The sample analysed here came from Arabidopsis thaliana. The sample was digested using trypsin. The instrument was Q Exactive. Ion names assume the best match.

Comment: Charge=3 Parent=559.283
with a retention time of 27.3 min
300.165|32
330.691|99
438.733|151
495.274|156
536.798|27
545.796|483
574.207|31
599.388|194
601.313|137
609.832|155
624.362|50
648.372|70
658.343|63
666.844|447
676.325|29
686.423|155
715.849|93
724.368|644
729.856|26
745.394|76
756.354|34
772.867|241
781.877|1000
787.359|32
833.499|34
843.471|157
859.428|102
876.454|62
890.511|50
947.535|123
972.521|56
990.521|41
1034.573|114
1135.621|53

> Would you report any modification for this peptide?
No, none.

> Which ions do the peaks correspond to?
330.69: y5^2+; 876.45: y7; 438.73: y7^2+; 495.27: y8^2+; 545.80: y9^2+; 609.83: y10^2+; 666.84: y11^2+; 724.37: y12^2+; 781.88: y13^2+; 859.43: y7-17; 972.52: y8-17; 536.80: y9-18^2+; 601.31: y10-17^2+; 658.34: y11-17^2+; 715.85: y12-17^2+; 772.87: y13-18^2+

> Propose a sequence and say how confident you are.
LDDNQTITDDTRIR [99%]

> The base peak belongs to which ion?
The annotation at m/z 781.877 is y13^2+, which stands for the last 13 residues (DDNQTITDDTRIR), charge 2+.

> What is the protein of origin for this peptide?
Phosphoglycerate kinase 1, chloroplastic (PGK1, Q9LD57), residues 105 to 118.

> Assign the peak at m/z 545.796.
m/z 545.796 is assigned as y9^2+, that is, the last 9 residues (TITDDTRIR), charge 2+.